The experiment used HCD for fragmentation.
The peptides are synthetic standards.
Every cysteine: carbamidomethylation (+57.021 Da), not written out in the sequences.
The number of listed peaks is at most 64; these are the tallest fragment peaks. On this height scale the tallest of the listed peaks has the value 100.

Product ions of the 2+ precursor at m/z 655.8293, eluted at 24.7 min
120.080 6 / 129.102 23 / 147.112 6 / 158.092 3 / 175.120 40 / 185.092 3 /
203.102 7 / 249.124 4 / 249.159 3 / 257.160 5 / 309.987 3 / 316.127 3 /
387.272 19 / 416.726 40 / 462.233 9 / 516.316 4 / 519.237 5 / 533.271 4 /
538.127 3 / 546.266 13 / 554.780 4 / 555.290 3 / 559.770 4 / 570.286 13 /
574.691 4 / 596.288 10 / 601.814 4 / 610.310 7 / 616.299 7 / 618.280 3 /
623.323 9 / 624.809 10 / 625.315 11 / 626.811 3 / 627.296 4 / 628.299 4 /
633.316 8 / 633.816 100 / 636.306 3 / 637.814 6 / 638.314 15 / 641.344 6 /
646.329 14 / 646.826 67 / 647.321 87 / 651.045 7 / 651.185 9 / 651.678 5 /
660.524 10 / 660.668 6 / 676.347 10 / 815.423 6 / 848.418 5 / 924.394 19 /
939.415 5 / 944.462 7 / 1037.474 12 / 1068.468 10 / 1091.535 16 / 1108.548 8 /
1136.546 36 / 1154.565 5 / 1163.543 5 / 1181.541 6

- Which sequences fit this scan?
  TTFERCELVR
Match confidence: 99%

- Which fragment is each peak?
  120.080 Imm-F, 158.092 y1-NH3, 175.120 y1, 185.092 b2-H2O, 203.102 b2, 249.124 int. TF, 257.160 y2-NH3, 387.272 y3, 416.726 y6^2, 516.316 y4, 519.237 b8^2, 546.266 y8-NH3^2, 554.780 y8^2, 559.770 b9-H2O^2, 618.280 b5-NH3, 646.826 precursor-H2O^2, 647.321 precursor-NH3^2, 676.347 y5, 815.423 y6-NH3, 924.394 b7, 944.462 y7-NH3, 1037.474 b8, 1091.535 y8-NH3, 1108.548 y8, 1136.546 b9

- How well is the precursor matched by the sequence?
  The calculated m/z equals 655.8297; accordingly, the error equals -0.6 ppm.

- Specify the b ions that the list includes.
  b2, b7, b8 and b9.

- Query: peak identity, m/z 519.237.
  You are looking at b8^2 at m/z 519.237, which corresponds to the first 8 residues (TTFERCEL), charge 2+.